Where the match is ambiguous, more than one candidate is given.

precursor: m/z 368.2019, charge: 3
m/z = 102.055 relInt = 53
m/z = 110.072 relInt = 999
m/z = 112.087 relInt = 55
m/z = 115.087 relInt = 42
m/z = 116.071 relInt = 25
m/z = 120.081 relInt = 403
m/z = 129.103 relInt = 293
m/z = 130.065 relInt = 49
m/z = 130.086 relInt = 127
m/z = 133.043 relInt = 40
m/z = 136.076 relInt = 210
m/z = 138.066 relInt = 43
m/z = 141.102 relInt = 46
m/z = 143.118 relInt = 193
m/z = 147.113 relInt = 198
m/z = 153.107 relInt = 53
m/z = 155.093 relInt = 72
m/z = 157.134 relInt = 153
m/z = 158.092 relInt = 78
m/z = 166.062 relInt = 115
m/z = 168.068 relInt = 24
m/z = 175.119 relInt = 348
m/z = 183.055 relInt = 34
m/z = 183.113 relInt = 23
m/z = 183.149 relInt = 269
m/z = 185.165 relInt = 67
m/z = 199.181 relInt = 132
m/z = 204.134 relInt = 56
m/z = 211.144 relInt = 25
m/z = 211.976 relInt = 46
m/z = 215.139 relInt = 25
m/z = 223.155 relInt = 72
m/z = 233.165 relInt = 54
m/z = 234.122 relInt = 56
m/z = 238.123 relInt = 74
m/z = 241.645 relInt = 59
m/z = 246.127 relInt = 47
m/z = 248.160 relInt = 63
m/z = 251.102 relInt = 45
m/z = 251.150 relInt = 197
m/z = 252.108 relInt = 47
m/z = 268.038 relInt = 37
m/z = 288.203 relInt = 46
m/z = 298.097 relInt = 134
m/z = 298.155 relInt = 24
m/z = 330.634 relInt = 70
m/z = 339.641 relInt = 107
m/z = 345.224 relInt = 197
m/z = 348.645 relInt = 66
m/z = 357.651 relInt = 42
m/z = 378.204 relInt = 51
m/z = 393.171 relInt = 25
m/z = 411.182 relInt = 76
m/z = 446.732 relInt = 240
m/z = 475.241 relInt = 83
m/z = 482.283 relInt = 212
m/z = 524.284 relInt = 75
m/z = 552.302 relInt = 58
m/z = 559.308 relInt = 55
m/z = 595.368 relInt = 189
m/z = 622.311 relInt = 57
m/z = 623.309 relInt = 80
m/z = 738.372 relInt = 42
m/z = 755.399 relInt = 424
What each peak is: 175.119 [y1], 288.203 [y2], 345.224 [y3], 482.283 [y4], 241.645 [y4²⁺], 595.368 [y5], 755.399 [y6], 378.204 [y6²⁺], 446.732 [y7²⁺], 298.155 [y7³⁺], 211.144 [b2], 158.092 [y1-NH3], 738.372 [y6-NH3], 183.149 [a2], 223.155 [internal LH-CO], 251.150 [internal LH], 298.097 [internal HC[+57.0215]], 411.182 [internal LHC[+57.0215]], 110.072 [imm. H], 112.087 [imm. R-NH3], 133.043 [imm. C(cam)]
Sequence: PLHC[+57.0215]LHGLR - 99%
PTMs: carbamidomethylation on C4 | Calculated monoisotopic mass: 1101.5866 Da | Precursor mass error: -2.4 ppm | Bond coverage: 7 of 8 | From protein: Serine/threonine-protein kinase 11-interacting protein (STK11IP, Q8N1F8) | Taxon: Homo sapiens | Observed mass: 1101.584 Da

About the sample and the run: Biological source: Homo sapiens. Experimental condition: material: liver tissue; method: LC-MS/MS, Q Exactive HF. Peptides were fragmented with HCD.